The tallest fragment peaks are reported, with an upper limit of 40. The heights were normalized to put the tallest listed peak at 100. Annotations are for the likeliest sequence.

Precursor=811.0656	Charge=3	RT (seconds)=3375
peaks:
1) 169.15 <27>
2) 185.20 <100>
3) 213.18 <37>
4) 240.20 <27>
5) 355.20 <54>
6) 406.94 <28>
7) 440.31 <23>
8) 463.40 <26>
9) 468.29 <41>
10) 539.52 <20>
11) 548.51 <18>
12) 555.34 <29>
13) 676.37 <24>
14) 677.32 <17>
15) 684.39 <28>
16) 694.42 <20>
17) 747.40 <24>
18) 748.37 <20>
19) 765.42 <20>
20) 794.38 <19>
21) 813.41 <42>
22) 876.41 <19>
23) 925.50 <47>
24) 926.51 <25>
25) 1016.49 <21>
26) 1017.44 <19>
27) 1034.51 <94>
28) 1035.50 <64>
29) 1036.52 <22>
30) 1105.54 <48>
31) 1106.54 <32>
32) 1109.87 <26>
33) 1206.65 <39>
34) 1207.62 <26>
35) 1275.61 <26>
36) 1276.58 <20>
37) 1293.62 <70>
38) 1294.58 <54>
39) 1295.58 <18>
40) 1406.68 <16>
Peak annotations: -
Assignment: no confident match
Precursor neutral mass: 2430.175 Da

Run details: The sample was sourced from Homo sapiens. Recorded for this sample: material: skeletal muscle biopsy; clinical group: healthy (no neuromuscular disorder); extract: whole tissue protein lysate, tryptic digest. Peptides were generated by digestion with trypsin. Instrument used: Orbitrap Fusion Lumos. Fragmentation used: HCD. MS2 resolution: low (0.5 m/z tolerance).